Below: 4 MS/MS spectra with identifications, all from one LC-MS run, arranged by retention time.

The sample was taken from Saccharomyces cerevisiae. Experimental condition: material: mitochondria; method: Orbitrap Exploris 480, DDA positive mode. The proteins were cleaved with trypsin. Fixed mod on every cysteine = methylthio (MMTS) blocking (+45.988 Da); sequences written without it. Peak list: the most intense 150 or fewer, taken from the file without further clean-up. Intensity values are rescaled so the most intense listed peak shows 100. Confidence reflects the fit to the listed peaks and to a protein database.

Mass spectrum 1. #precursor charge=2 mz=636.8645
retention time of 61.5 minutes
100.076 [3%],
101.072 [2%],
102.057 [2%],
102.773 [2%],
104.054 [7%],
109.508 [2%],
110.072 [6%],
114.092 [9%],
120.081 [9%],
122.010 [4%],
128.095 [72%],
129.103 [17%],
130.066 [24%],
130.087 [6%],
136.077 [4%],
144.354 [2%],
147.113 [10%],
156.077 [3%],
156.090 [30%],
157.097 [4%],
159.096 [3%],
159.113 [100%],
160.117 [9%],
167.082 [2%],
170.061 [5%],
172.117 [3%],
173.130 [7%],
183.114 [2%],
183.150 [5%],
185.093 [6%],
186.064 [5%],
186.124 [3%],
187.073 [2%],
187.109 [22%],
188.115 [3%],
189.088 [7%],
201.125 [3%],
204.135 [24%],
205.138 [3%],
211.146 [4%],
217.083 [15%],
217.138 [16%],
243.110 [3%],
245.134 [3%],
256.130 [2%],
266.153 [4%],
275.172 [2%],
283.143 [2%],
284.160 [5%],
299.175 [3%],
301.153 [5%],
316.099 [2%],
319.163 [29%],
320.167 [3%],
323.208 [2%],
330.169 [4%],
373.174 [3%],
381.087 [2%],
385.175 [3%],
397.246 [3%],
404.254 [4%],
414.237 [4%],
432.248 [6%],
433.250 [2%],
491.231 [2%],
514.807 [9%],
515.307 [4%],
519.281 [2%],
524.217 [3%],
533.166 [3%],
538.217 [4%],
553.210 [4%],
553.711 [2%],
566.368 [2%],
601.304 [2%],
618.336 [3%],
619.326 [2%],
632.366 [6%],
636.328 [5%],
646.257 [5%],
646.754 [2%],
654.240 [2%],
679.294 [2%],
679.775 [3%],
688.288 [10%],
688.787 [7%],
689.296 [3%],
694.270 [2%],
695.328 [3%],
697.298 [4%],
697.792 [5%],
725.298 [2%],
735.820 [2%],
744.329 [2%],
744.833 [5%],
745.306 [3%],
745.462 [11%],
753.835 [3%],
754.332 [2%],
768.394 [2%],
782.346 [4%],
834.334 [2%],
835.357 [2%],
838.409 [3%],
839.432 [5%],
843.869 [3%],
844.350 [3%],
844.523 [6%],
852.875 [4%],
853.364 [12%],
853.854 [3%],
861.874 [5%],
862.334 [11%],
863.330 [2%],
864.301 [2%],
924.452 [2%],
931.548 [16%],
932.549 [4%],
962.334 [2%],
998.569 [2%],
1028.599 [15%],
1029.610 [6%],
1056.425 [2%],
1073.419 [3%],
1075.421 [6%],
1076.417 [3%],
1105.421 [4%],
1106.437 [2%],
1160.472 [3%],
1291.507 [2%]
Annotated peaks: 129.103 is y1-H2O, 931.548 is y9, 217.138 is a2, 1028.599 is y10, 745.462 is y7, 147.113 is y1, 514.807 is y10(2+), 104.054 is Imm-M, 844.523 is y8, 130.087 is y1-NH3, 632.366 is y6, 1029.610 is y10 13C, 404.254 is y4, 932.549 is y9 13C, 515.307 is y10(2+) 13C, 245.134 is b2, 519.281 is y5
Putative peptide: MLPSVILDSGIK
Confidence: 85%
Theoretical neutral mass: 1271.7159 Da; Matched intensity: 17%; Measured neutral mass: 1271.714 Da; Residues whose order the peaks leave open: M1-L2, S9-I11

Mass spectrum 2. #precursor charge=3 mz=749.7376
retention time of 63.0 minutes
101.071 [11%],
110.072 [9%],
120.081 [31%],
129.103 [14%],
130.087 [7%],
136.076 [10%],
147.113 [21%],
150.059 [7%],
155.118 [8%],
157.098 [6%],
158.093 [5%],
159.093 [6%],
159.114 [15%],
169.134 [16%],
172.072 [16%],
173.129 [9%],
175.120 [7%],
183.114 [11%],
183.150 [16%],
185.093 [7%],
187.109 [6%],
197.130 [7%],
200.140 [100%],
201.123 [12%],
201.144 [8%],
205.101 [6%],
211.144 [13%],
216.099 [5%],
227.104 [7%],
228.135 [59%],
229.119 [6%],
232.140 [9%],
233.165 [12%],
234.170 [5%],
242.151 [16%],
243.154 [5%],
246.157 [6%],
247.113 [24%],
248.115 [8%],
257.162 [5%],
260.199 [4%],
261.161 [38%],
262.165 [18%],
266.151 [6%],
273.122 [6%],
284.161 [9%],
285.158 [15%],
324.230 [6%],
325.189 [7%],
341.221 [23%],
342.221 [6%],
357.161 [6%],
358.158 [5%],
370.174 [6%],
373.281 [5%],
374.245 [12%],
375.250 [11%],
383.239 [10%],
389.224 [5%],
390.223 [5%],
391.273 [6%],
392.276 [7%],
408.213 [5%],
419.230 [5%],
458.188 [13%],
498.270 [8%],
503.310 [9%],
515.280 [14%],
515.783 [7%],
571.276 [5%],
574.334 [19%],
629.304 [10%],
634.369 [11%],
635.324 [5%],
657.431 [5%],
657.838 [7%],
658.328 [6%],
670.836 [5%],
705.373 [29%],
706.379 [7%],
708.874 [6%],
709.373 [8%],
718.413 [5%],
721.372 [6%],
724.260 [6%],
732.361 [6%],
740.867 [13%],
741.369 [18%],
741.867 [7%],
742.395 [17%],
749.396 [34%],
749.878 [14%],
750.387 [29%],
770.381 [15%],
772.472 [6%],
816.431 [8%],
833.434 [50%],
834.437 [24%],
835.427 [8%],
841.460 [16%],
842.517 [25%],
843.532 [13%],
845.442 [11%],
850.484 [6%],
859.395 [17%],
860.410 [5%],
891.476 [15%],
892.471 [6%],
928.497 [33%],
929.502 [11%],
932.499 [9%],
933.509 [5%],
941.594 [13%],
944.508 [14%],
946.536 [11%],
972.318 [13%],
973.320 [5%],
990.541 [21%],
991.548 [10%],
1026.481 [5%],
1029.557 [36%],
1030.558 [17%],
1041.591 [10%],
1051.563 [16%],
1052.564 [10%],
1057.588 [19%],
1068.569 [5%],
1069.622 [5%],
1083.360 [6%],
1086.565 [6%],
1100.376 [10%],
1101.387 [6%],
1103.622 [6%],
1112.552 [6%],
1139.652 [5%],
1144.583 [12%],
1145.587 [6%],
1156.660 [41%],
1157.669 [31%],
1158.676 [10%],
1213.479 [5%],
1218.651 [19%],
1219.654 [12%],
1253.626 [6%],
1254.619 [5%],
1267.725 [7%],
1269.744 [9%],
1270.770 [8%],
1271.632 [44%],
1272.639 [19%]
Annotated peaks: 833.434 is y7, 1029.557 is y9, 705.373 is y6, 834.437 is y7 13C, 990.541 is b10, 1218.651 is b12, 574.334 is y5, 1030.558 is y9 13C, 172.072 is b2, 891.476 is b9, 515.280 is y9(2+), 1144.583 is y10, 1219.654 is b12 13C, 101.071 is Imm-Q, 991.548 is b10 13C, 932.499 is y8, 110.072 is Imm-H, 816.431 is b8-H2O, 706.379 is y6 13C, 325.189 is int(PVQ), 175.120 is y1, 515.783 is y9(2+) 13C, 1103.622 is b11, 273.122 is b3, 1145.587 is y10 13C, 370.174 is b4, 246.157 is y2, 721.372 is b7, 933.509 is y8 13C, 408.213 is y7-H2O(2+), 158.093 is y1-NH3
Putative peptide: NGTPLHTLGVIDPVQMSQLAR
Confidence: 99%
Theoretical neutral mass: 2246.1841 Da; Matched intensity: 22%; Measured neutral mass: 2246.191 Da; Residues whose order the peaks leave open: N1-G2, L5-T7, L8-G9, S17-L19

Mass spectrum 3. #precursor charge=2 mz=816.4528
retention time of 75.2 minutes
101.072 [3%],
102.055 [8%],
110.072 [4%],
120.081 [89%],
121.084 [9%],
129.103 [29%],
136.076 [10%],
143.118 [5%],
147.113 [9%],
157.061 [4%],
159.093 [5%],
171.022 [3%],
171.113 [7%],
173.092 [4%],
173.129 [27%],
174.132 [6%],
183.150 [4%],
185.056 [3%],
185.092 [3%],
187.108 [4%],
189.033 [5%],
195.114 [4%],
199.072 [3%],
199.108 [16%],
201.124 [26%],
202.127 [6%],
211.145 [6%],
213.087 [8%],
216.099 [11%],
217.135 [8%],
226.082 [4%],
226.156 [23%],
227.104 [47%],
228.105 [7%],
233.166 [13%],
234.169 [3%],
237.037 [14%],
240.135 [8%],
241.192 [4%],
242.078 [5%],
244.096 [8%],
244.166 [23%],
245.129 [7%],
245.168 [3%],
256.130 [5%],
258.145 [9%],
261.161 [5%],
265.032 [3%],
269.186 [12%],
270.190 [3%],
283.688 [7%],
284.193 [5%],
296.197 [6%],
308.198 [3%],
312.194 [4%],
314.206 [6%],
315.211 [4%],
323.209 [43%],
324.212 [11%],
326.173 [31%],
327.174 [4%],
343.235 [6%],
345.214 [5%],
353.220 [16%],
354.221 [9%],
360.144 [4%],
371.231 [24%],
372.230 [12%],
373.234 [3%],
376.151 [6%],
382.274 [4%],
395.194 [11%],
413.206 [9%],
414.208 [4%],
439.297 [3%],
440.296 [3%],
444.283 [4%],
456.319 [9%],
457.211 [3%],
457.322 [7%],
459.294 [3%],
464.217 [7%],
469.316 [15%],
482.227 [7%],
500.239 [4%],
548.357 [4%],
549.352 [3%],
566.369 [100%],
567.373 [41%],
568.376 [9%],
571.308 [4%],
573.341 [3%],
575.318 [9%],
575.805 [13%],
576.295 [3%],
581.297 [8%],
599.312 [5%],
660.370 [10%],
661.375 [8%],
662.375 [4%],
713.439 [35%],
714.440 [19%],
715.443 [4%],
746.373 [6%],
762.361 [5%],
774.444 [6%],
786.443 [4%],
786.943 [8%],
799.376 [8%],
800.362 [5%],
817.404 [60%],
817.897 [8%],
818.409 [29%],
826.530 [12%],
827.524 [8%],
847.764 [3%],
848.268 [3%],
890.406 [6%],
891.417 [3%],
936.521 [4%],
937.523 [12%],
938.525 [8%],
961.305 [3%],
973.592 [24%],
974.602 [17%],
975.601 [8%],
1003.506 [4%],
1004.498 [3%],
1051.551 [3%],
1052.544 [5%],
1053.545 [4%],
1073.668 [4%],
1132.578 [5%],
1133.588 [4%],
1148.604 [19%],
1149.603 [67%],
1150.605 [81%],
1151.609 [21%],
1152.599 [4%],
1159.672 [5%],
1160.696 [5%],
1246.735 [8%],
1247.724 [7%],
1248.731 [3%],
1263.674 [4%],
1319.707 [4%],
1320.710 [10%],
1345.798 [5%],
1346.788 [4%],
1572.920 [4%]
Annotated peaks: 129.103 is y1-H2O, 173.129 is a2, 201.124 is b2, 371.231 is b4, 1148.604 is y10, 353.220 is b4-H2O, 660.370 is y6, 136.076 is Imm-Y, 147.113 is y1, 661.375 is y6 13C, 202.127 is b2 13C, 296.197 is b3-H2O, 343.235 is a4, 174.132 is a2 13C, 314.206 is b3, 662.375 is y6 13C2, 936.521 is y8, 101.072 is Imm-Q, 573.341 is y5, 459.294 is y4, 1051.551 is y9
Putative peptide: SLLGLPDYLSNAQIK
Confidence: 90%
Theoretical neutral mass: 1630.8930 Da; Matched intensity: 14%; Measured neutral mass: 1630.891 Da; Residues whose order the peaks leave open: S1-L2, Y8-L9, A12-I14

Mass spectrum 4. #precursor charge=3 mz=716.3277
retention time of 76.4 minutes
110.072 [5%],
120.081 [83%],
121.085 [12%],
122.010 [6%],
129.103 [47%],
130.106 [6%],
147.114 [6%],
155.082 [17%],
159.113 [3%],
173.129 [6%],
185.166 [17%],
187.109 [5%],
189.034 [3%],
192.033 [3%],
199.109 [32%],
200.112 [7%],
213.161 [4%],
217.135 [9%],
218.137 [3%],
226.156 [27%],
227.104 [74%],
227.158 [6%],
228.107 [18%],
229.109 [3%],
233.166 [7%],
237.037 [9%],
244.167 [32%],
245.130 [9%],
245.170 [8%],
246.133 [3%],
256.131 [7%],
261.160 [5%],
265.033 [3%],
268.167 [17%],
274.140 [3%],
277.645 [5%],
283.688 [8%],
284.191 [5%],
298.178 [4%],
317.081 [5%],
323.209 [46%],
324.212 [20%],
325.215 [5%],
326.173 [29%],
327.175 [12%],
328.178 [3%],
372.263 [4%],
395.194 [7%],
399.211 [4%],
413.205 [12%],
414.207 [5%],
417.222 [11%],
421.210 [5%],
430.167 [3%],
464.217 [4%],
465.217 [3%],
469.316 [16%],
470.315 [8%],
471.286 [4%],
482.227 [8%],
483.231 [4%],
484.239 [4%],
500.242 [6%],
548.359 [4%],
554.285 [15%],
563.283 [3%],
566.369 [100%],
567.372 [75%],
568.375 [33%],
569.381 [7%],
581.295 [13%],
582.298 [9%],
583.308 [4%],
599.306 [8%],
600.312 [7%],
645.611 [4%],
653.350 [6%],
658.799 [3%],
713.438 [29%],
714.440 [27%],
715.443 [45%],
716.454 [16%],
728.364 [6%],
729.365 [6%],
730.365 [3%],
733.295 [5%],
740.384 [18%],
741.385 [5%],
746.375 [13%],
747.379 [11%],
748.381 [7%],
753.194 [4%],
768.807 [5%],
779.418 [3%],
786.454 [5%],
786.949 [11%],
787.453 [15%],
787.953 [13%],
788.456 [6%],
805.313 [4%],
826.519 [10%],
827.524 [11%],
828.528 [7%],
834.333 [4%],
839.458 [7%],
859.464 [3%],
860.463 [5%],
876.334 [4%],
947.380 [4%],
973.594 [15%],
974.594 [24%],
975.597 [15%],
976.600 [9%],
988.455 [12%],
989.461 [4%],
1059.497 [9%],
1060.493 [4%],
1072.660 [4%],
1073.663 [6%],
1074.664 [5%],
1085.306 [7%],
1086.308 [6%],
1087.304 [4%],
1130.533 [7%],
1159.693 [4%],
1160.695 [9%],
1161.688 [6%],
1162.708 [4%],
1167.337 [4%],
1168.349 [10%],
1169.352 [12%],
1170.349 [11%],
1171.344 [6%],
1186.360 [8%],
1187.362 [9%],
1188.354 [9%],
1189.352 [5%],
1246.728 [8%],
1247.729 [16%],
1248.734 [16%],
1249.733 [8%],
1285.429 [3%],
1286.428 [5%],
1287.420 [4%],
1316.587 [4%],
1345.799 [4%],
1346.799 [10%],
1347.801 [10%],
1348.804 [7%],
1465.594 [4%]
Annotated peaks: 740.384 is y7, 185.166 is a2, 554.285 is y5, 988.455 is y9, 417.222 is y4, 1059.497 is y10, 839.458 is y8, 1130.533 is y11, 653.350 is y6, 733.295 is y14(2+), 277.645 is y5(2+), 768.807 is y15(2+), 110.072 is Imm-H, 741.385 is y7 13C, 834.333 is y16(2+), 989.461 is y9 13C, 399.211 is y4-H2O, 645.611 is y19(3+), 1316.587 is y13, 213.161 is b2, 1465.594 is y14, 1060.493 is y10 13C, 658.799 is y13(2+)
Putative peptide: VIPGLMACGEAACVSVHGANR
Confidence: 90%
Theoretical neutral mass: 2145.9614 Da; Matched intensity: 10%; Measured neutral mass: 2145.961 Da; Residues whose order the peaks leave open: V1-I2, P3-L5, G9-E10, G18-R21